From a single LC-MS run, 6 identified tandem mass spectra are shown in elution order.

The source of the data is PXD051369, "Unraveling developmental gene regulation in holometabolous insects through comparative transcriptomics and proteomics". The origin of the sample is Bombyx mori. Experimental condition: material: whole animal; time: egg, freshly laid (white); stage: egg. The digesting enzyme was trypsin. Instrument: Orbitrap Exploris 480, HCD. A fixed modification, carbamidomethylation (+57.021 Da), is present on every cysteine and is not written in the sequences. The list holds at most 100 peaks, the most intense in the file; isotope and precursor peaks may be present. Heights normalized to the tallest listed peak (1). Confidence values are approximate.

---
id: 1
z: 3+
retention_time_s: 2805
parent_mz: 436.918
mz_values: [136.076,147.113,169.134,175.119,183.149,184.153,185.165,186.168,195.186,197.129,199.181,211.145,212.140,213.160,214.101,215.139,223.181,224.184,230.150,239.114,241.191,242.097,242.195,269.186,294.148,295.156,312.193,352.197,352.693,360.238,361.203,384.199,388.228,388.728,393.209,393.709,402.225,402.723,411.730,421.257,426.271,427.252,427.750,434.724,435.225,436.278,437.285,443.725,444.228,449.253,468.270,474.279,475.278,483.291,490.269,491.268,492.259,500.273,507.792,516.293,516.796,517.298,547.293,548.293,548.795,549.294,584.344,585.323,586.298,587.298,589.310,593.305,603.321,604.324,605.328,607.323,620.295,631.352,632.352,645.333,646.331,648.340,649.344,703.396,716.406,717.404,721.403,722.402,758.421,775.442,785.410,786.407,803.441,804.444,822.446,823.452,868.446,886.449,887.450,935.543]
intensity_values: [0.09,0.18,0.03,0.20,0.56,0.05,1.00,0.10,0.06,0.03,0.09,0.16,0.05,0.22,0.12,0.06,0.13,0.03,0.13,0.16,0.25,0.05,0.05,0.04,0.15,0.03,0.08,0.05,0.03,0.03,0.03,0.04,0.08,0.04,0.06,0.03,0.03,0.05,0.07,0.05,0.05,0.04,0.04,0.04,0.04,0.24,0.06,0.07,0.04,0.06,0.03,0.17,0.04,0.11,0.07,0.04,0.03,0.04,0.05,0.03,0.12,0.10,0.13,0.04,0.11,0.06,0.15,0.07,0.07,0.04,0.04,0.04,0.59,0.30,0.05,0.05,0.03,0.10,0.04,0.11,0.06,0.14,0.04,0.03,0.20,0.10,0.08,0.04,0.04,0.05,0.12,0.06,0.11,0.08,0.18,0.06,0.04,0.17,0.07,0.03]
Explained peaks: 147.113 y1+ +K, 294.148 y2+ +M[Oxidation], 490.269 y4+ +PV, 547.293 y5+ +G, 648.340 y6+ +T, 785.410 y7+ +H, 393.209 y7++, 886.449 y8+ +T, 443.725 y8++, 500.273 y9++ +I, 548.795 y10++ +P, 213.160 b2+ +IV, 230.150 y2-CH4SO+, 426.271 y4-CH4SO+, 483.291 y5-CH4SO+, 584.344 y6-CH4SO+, 721.403 y7-CH4SO+, 361.203 y7-CH4SO++, 384.199 y7-H2O++, 822.446 y8-CH4SO+, 868.446 y8-H2O+, 411.730 y8-CH4SO++, 434.724 y8-H2O++, 468.270 y9-CH4SO++, 516.796 y10-CH4SO++, 185.165 a2+, 312.193 internal PIT, 352.197 internal ITH, 449.253 internal PITH, 607.323 internal PITHTG, 186.168 a2+ isotope, 393.709 y7++ isotope, 435.225 y8-H2O++ isotope, 444.228 y8++ isotope, 517.298 y10-CH4SO++ isotope, 548.293 y5+ isotope, 549.294 y10++ isotope, 649.344 y6+ isotope, 722.402 y7-CH4SO+ isotope, 786.407 y7+ isotope, 823.452 y8-CH4SO+ isotope, 887.450 y8+ isotope
Plausible peptides:
  IVPITHTGPVM[Oxidation]K (prob. 99%)
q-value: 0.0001
Stretches of unproven order: I1-V2, P9-V10

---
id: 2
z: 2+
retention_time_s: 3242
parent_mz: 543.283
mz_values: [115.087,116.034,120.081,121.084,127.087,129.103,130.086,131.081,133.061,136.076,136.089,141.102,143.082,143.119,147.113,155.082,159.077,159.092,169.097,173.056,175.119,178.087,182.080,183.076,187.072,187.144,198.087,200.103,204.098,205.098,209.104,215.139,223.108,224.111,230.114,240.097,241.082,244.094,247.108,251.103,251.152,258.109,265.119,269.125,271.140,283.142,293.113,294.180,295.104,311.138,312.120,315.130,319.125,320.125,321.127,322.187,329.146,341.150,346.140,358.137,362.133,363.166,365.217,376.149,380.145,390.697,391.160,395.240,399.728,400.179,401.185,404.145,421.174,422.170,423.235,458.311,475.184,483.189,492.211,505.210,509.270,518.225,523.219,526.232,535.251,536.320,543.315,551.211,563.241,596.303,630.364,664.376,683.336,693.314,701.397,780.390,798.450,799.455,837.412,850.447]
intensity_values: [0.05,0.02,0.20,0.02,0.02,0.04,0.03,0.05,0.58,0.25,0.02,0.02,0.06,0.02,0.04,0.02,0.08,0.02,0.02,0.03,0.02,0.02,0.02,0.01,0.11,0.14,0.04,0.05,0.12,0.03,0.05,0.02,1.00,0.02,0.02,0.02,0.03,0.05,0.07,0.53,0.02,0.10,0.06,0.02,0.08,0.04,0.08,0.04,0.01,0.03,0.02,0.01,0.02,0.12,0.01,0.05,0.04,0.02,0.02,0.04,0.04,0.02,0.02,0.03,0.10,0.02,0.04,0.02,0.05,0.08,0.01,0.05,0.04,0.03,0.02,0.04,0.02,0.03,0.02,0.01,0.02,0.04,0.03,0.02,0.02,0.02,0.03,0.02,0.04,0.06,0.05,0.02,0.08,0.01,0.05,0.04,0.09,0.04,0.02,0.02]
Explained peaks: 175.119 y1+ +R, 458.311 y4+ +GLL, 630.364 y6+ +GD, 701.397 y7+ +A, 798.450 y8+ +P, 399.728 y8++, 159.077 b2+ +SA, 131.081 a2+, 799.455 y8+ isotope
Plausible peptides:
  SAEPAGDGLLR (prob. 90%)
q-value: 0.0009
Stretches of unproven order: S1-A2, G6-D7, G8-L10
Further peaks fit a co-eluting peptide: TLAHLQEGPSSGSAFK [z=3] - 147.113 y1+, 215.139 b2+, 294.180 y2+, 365.217 y3+, 423.235 b4+, 509.270 y5+, 536.320 b5+, 596.303 y6+, 664.376 b6+, 683.336 y7+, 780.390 y8+, 837.412 y9+, 850.447 b8+

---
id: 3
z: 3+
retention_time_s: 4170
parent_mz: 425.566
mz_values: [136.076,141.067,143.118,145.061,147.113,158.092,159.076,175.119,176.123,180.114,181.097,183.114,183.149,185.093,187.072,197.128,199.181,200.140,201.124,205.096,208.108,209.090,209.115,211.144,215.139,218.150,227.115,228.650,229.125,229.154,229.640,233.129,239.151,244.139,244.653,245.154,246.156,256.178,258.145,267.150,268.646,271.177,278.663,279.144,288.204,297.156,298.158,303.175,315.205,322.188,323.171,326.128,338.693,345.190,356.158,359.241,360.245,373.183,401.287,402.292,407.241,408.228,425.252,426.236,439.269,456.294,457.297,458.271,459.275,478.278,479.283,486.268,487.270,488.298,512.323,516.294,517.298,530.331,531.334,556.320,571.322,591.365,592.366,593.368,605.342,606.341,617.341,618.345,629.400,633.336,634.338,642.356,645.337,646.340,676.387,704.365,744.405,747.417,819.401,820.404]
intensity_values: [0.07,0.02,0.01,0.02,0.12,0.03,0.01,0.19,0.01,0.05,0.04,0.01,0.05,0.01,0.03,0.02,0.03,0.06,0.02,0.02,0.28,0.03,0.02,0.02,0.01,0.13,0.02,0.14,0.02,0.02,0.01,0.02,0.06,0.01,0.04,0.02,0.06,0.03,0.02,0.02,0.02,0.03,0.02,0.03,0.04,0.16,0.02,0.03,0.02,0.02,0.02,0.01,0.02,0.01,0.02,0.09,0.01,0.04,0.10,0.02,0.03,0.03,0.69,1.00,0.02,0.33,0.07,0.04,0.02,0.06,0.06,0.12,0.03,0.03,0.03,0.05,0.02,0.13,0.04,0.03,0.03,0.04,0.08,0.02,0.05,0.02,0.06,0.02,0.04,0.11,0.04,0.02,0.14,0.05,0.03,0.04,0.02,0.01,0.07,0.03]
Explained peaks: 175.119 y1+ +R, 246.156 y2+ +A, 359.241 y3+ +I, 456.294 y4+ +P, 228.650 y4++, 571.322 y5+ +D, 642.356 y6+ +A, 244.139 b2+ +SR, 373.183 b3+ +E, 486.268 b4+ +L, 633.336 b5+ +F, 819.401 b7+ +AD, 158.092 y1-NH3+, 439.269 y4-NH3+, 227.115 b2-NH3+, 356.158 b3-NH3+, 345.190 a3+, 458.271 a4+, 605.342 a5+, 176.123 y1+ isotope, 229.154 y4++ isotope, 360.245 y3+ isotope, 457.297 y4+ isotope, 459.275 a4+ isotope, 487.270 b4+ isotope, 606.341 a5+ isotope, 634.338 b5+ isotope, 820.404 b7+ isotope
Plausible peptides:
  SRELFADPIAR (prob. 99%)
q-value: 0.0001
Stretches of unproven order: S1-R2

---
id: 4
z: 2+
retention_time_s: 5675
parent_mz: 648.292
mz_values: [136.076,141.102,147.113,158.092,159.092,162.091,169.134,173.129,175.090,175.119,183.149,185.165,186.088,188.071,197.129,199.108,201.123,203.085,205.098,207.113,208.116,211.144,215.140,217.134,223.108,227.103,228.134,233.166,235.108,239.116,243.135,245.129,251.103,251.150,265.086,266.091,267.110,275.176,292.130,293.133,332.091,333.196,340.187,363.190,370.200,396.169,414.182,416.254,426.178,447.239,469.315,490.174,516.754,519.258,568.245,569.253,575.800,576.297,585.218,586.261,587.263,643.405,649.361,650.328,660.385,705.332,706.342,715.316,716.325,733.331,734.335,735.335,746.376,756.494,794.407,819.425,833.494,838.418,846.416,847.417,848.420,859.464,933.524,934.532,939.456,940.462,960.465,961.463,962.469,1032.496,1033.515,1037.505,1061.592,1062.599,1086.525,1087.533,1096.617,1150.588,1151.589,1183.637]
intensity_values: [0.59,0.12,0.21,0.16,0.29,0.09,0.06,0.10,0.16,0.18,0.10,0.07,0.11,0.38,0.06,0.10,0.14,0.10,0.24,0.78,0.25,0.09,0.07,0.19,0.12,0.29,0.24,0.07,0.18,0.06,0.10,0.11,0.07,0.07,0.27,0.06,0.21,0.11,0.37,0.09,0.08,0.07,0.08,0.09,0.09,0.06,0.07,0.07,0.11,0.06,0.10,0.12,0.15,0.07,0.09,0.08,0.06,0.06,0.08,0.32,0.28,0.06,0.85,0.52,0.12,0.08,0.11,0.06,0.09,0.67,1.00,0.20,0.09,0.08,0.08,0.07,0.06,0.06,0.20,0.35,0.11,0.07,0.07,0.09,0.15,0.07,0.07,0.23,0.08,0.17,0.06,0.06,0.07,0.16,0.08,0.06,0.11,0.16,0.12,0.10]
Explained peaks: 265.086 y2+ +MD, 267.110 b2+ +HE, 414.182 b3+ +F, 586.261 b5+ +TA, 733.331 b6+ +F, 846.416 b7+ +I, 960.465 b8+ +N, 396.169 b3-H2O+, 568.245 b5-H2O+, 715.316 b6-H2O+, 239.116 a2+, 705.332 a6+, 266.091 y2+ isotope
Plausible peptides:
  HEFTAFINAMD (prob. 90%)
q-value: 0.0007
Stretches of unproven order: H1-E2, T4-A5, M10-D11
Further peaks fit a co-eluting peptide: SFGATLEIITDK [z=2] - 147.113 y1+, 235.108 b2+, 292.130 b3+, 363.190 y3+, 706.342 b7+, 819.425 b8+

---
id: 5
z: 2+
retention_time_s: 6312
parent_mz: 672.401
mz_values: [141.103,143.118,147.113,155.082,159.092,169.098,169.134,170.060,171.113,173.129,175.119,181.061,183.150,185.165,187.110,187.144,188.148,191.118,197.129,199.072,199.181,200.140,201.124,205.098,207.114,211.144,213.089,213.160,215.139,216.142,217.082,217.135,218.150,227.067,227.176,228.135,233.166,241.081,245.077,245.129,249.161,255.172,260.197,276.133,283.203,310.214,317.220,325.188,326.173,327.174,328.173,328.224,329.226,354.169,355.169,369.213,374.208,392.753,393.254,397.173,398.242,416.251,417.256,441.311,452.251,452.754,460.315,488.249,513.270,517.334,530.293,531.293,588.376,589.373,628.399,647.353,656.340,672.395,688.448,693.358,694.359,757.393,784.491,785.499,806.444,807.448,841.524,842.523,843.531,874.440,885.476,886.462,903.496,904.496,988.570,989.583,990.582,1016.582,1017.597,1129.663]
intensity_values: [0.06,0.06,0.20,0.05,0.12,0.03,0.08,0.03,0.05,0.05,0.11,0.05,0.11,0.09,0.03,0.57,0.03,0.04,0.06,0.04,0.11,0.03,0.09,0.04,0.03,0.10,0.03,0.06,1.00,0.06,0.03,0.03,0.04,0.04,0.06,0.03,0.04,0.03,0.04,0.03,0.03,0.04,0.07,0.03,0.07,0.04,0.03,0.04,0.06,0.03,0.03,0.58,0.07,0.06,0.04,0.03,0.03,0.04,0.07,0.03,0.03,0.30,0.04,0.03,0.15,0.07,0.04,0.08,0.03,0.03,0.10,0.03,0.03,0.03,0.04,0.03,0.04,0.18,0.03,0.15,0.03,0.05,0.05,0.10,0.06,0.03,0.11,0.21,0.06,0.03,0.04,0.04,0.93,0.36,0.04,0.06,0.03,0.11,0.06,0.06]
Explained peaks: 147.113 y1+ +K, 416.251 y4+ +PAT, 530.293 y5+ +N, 693.358 y6+ +Y, 806.444 y7+ +L, 903.496 y8+ +P, 452.251 y8++, 1016.582 y9+ +L, 1129.663 y10+ +L, 215.139 b2+ +TL, 328.224 b3+ +L, 441.311 b4+ +L, 398.242 y4-H2O+, 513.270 y5-NH3+, 886.462 y8-NH3+, 197.129 b2-H2O+, 310.214 b3-H2O+, 187.144 a2+, 141.103 internal PA-CO, 169.098 internal PA, 183.150 internal LP-CO, 199.181 internal LL-CO, 211.144 internal LP, 227.176 internal LL, 374.208 internal PLY, 488.249 internal PLYN, 656.340 internal PLYNPA, 188.148 a2+ isotope, 216.142 b2+ isotope, 329.226 b3+ isotope, 417.256 y4+ isotope, 452.754 y8++ isotope, 531.293 y5+ isotope, 694.359 y6+ isotope, 807.448 y7+ isotope, 904.496 y8+ isotope
Plausible peptides:
  TLLLPLYNPATK (prob. 99%)
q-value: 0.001
Stretches of unproven order: T1-L2, P9-T11

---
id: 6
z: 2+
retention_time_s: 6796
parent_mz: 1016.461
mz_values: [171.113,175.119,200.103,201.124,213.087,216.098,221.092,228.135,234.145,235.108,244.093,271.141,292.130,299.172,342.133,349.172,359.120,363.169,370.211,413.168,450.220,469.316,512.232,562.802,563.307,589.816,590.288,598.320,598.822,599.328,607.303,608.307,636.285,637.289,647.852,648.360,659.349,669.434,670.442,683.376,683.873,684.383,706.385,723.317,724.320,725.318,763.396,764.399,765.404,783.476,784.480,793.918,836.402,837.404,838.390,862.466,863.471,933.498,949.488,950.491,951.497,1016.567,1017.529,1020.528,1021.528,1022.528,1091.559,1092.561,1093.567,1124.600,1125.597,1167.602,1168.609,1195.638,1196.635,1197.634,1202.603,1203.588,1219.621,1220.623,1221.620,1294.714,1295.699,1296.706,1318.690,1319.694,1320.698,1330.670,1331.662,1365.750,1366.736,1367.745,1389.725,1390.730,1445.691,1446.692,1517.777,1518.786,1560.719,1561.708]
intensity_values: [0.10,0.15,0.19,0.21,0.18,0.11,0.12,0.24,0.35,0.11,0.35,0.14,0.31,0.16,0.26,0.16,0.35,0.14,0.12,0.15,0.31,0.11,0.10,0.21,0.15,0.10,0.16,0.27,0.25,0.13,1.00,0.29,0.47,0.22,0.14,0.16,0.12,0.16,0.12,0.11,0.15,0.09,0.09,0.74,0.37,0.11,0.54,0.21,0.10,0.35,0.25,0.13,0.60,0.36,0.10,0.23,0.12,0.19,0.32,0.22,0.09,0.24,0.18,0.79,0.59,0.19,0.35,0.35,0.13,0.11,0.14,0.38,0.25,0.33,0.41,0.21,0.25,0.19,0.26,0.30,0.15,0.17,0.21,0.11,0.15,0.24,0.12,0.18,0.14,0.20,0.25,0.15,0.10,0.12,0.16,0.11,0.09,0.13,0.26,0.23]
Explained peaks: 175.119 y1+ +R, 607.303 y5+, 763.396 y7+ +GV, 862.466 y8+ +V, 933.498 y9+ +A, 1020.528 y10+ +S, 1167.602 y11+ +F, 1330.670 y12+ +Y, 1445.691 y13+ +D, 1560.719 y14+ +D, 244.093 b2+ +NE, 359.120 b3+ +D, 216.098 a2+, 228.135 internal AVG, 608.307 y5+ isotope, 764.399 y7+ isotope, 765.404 y7+ 2nd isotope, 863.471 y8+ isotope, 1021.528 y10+ isotope, 1022.528 y10+ 2nd isotope, 1168.609 y11+ isotope, 1331.662 y12+ isotope, 1446.692 y13+ isotope
Plausible peptides:
  NEDIDDYFSAVGVPFMGR (prob. 99%)
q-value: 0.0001
Stretches of unproven order: N1-E2, G12-V13, P14-G17